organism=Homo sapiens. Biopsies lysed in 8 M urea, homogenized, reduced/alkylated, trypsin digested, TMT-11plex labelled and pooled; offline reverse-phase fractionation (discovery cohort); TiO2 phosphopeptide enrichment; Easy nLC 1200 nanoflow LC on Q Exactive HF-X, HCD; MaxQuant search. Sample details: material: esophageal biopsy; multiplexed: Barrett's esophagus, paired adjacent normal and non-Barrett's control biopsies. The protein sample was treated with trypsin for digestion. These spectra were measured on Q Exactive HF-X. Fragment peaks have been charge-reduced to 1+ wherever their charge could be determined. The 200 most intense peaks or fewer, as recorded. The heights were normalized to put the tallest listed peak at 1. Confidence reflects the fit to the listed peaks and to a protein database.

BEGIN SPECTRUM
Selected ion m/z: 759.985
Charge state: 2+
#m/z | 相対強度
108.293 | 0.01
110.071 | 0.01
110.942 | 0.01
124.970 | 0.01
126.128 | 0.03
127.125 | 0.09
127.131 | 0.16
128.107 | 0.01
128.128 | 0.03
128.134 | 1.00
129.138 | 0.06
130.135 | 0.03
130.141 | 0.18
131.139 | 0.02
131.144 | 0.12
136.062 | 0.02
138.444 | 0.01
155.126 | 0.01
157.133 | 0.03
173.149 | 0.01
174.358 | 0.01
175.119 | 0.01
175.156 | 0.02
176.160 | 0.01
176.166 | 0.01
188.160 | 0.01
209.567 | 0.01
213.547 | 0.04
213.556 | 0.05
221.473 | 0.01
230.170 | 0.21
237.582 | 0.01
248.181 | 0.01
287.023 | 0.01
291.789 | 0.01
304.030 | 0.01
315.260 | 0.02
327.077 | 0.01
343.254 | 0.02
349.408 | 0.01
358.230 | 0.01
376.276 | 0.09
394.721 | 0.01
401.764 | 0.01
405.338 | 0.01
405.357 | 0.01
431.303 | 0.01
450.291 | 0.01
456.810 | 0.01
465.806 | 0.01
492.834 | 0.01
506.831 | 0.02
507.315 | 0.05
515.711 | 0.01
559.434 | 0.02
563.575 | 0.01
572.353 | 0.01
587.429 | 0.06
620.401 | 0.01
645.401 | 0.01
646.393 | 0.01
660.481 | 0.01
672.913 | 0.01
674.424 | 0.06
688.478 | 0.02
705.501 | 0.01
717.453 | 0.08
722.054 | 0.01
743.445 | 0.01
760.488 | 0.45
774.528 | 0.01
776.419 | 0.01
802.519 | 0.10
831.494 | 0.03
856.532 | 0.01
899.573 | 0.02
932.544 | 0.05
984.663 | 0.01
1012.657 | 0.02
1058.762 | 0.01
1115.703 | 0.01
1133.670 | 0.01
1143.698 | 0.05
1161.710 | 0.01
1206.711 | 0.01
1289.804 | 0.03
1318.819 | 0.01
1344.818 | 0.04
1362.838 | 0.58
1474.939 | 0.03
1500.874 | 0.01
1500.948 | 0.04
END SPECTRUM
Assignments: 126.13: reporter ion | 127.13: reporter ion | 127.13: reporter ion | 128.13: reporter ion | 128.13: reporter ion | 129.14: reporter ion | 130.14: reporter ion | 130.14: reporter ion | 131.14: reporter ion | 131.14: reporter ion | 230.17: whole tag | 376.28: y(1) | 450.29: b(4)++ | 506.83: b(5)++ | 507.32: y(2) | 559.43: a(1) | 572.35: b(6)++ | 587.43: b(1) | 620.40: y(3) | 660.48: a(2) | 688.48: b(2) | 717.45: y(4) | 774.53: a(3) | 802.52: b(3) | 831.49: y(5) | 899.57: b(4) | 932.54: y(6) | 984.66: a(5) | 1012.66: b(5) | 1115.70: a(6) | 1143.70: b(6)
Plausible peptides:
#1 [TMT6plex]-K[TMT6plex]TNPLMK[TMT6plex] (0.99)
Explained intensity: 60%; Bond coverage: 6 of 6; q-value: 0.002; Species: Homo sapiens; Order not fixed by the main ion series: none